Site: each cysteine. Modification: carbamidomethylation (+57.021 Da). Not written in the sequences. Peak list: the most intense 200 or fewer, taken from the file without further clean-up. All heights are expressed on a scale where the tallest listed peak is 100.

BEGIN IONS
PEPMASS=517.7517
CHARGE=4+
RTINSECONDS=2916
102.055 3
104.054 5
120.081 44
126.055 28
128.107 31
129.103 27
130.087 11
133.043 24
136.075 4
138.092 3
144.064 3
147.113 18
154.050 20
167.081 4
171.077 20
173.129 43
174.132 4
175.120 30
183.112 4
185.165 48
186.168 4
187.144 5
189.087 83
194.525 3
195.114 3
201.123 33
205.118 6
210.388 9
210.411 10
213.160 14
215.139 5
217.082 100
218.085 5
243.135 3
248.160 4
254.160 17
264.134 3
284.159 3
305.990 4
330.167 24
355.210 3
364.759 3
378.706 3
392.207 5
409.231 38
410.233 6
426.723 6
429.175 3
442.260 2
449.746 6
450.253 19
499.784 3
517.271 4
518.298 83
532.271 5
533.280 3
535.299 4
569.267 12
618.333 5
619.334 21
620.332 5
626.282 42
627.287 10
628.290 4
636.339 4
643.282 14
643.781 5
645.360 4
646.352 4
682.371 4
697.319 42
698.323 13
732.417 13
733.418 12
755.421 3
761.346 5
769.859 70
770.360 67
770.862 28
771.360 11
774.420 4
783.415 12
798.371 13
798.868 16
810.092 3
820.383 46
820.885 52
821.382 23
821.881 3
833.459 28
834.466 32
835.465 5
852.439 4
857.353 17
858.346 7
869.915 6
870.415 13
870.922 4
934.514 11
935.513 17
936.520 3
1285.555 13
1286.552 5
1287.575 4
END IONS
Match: SELVTPRPPSFCAGCPHR - confident
Precursor mass error: -0.1 ppm; Matched intensity: 59%; Bond coverage: 11 of 17; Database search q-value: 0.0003; Organism: Clostridioides difficile; Neutral mass: 2066.978 Da; Order not shown by the fragments: S1-E2, P6-R7, P8-F11, P16-H17
Annotation: immonium E = 102.055, immonium F = 120.081, immonium C(cam) = 133.043, y1+ = 175.120, internal LV-CO = 185.165, internal LV-CO iso1 = 186.168, a2+ = 189.087, internal PP = 195.114, y3++ = 205.118, internal LV = 213.160, internal EL-CO = 215.139, b2+ = 217.082, b2+ iso1 = 218.085, internal EL = 243.135, internal PR = 254.160, b3+ = 330.167, internal TPR = 355.210, y3-NH3+ = 392.207, y3+ = 409.231, y3+ iso1 = 410.233, y7++ = 429.175, internal PRPPS = 535.299, y4+ = 569.267, y5+ = 626.282, y5+ iso1 = 627.287, y5+ iso2 = 628.290, y11++ = 643.282, y11++ iso1 = 643.781, internal PRPPSF = 682.371, y6+ = 697.319, y6+ iso1 = 698.323, y13-NH3++ = 761.346, y13++ = 769.859, y13++ iso1 = 770.360, y13++ iso2 = 770.862, y13++ iso3 = 771.360, y14++ = 820.383, y14++ iso1 = 820.885, y14++ iso2 = 821.382, y14++ iso3 = 821.881, y7+ = 857.353, y15++ = 869.915, y11+ = 1285.555, y11+ iso1 = 1286.552
Likely co-fragmented peptide: VTTLEELTK, charge 2, m/z 517.29; its peaks: y1+ = 147.113, b2+ = 201.123, y2+ = 248.160, y5+ = 619.334, y6+ = 732.417, y7+ = 833.459, y8+ = 934.514

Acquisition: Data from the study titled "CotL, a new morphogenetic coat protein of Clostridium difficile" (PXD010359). The sample material stems from Clostridioides difficile 630. Conditions of this sample: strain: 630; material: spores; extract: total spore proteins, urea 8 M. The proteins underwent trypsin digestion. Fragment spectra were generated by HCD and measured on Q Exactive HF.